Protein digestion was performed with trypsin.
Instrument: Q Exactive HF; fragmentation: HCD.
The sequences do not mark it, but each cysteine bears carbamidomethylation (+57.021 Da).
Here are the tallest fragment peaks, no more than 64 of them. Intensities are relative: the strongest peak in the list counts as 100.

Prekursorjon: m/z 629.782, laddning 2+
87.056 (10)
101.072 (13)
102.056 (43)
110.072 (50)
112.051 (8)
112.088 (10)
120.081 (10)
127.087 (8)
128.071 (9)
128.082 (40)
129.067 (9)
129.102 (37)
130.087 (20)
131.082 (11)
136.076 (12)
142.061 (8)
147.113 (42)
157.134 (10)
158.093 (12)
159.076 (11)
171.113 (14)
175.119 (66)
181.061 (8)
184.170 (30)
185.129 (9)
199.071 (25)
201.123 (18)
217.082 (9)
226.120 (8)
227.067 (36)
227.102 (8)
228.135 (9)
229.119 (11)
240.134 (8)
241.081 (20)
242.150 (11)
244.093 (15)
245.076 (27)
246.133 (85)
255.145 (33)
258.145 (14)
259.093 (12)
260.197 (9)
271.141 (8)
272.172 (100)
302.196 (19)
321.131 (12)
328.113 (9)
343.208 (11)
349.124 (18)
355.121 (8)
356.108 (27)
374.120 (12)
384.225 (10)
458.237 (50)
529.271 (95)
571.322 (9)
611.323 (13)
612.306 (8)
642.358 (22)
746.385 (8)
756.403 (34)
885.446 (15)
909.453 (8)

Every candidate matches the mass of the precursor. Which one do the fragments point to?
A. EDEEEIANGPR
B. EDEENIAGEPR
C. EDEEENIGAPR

B fits best.

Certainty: very high
Marked peaks: 87.056 (N immonium), 101.072 (int. AG-CO), 102.056 (a1), 112.088 (R-NH3 immonium), 129.067 (int. AG), 157.134 (int. IA-CO), 158.093 (y1-NH3), 175.119 (y1), 185.129 (int. IA), 217.082 (a2), 227.067 (b2-H2O), 227.102 (int. EP), 228.135 (int. NI), 241.081 (int. EE-H2O), 242.150 (int. IAG), 244.093 (int. EN), 245.076 (b2), 255.145 (y2-NH3), 259.093 (int. EE), 272.172 (y2), 356.108 (b3-H2O), 374.120 (b3), 458.237 (y4), 529.271 (y5), 642.358 (y6), 756.403 (y7), 885.446 (y8)